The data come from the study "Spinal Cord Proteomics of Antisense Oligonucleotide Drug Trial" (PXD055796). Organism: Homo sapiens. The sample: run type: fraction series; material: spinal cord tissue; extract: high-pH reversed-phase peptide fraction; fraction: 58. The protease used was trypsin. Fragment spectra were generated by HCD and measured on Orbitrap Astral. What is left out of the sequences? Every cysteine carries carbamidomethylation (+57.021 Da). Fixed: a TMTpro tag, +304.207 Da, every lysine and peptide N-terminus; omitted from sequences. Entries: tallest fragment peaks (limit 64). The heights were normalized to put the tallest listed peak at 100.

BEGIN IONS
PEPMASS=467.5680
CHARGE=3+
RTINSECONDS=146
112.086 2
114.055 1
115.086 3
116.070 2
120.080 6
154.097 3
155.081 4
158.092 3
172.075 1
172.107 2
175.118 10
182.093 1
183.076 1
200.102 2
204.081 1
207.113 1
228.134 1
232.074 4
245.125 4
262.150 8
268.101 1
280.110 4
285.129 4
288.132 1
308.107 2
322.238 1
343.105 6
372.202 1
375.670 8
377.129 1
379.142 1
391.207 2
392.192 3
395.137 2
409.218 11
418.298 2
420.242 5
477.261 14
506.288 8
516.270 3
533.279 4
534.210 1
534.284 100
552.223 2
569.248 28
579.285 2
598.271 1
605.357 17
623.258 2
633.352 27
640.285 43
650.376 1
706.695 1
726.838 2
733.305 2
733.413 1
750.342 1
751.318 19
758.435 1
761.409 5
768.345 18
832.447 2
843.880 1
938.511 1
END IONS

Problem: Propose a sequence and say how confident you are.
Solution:
* DGGVQACFSR, probability 99%

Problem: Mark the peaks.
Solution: y1 175.118 | y2 262.150 | y3 409.218 | y4 569.248 | y4^2 285.129 | y5 640.285 | y6 768.345 | b1 420.242 | b2 477.261 | b3 534.284 | b4 633.352 | b5 761.409 | b6 832.447 | y1-17 158.092 | y2-17 245.125 | y3-18 391.207 | y3-17 392.192 | y4-17 552.223 | y5-17 623.258 | y6-17 751.318 | y6-18^2 375.670 | b3-18 516.270 | a3 506.288 | a4 605.357 | a5 733.413 | int. QA-28 172.107 | int. QA 200.102 | int. AC-28 204.081 | int. VQ 228.134 | int. AC 232.074 | int. CF-28 280.110 | int. CF 308.107 | int. CFS-18 377.129 | int. ACF 379.142 | int. CFS 395.137 | immonium R-17 112.086 | immonium F 120.080

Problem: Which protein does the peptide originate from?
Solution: Guanine nucleotide-binding protein G(i) subunit alpha-3 (GNAI3, P08754), residues 133 to 142.

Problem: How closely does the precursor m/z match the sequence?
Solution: With a calculated m/z of 467.5686, the error comes to -1.2 ppm.